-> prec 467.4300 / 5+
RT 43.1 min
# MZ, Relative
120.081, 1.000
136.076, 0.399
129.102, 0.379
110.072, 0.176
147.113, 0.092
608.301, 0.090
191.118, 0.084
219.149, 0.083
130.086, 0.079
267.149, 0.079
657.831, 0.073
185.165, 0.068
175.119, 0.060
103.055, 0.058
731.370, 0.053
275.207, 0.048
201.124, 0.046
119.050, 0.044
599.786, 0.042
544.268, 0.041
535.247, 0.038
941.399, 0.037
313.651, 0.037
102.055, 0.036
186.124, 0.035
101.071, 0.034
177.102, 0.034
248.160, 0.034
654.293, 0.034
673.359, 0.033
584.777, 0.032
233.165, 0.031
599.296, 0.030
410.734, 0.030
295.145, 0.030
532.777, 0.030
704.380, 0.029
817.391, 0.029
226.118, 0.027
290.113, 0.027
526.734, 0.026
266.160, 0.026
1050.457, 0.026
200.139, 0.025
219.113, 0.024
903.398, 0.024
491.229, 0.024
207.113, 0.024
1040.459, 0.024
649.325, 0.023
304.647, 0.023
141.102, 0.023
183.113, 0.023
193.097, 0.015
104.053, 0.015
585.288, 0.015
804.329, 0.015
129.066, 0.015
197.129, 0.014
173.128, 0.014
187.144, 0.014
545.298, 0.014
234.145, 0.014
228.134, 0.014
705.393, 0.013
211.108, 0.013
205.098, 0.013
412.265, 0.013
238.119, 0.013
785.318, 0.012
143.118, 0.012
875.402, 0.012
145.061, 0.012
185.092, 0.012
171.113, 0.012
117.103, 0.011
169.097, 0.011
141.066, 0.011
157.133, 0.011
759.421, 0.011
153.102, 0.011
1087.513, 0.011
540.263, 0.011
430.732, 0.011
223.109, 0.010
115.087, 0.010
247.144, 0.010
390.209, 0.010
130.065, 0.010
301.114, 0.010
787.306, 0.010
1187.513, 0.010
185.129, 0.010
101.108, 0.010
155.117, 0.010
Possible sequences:
1. GKM(ox)SAYAFFVQTC(cam)REEHKK (0.99)
Monoisotopic mass: 2332.1093 Da
Mass error: +1.9 ppm
Backbone bonds with an ion: 10 of 18
Source protein: High mobility group protein B3 (HMGB3, O15347)
Observed mass: 2332.114 Da
Ion assignments: {"imm(F)": 120.081, "imm(Y)": 136.076, "y1-H2O+": 129.102, "imm(H)": 110.072, "y1+": 147.113, "y9++": 608.301, "int AF-CO": 191.118, "int FV-CO": 219.149, "y1-NH3+": 130.086, "int FF-CO": 267.149, "y10++": 657.831, "y11++": 731.370, "y2+": 275.207, "y9-NH3++": 599.786, "y8++": 544.268, "imm(E)": 102.055, "b2+": 186.124, "imm(Q)": 101.071, "b6+": 654.293, "y9-H2O++": 599.296, "int FF": 295.145, "int HK": 266.160, "int VQ-CO": 200.139, "int AF": 219.113, "b5+": 491.229, "y10-NH3++": 649.325, "imm(M)": 104.053, "int VQ": 228.134, "y3+": 412.265, "b2-NH3+": 169.097, "int FV": 247.144, "imm(K)": 101.108}

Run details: The sample derives from Homo sapiens. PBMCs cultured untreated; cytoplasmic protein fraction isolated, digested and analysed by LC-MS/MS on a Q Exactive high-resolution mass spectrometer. Recorded for this sample: material: peripheral blood mononuclear cells; treatment: untreated control; extract: cytoplasmic proteins; method: LC-MS/MS, Q Exactive. Digestion protease: trypsin. The experiment used HCD for fragmentation.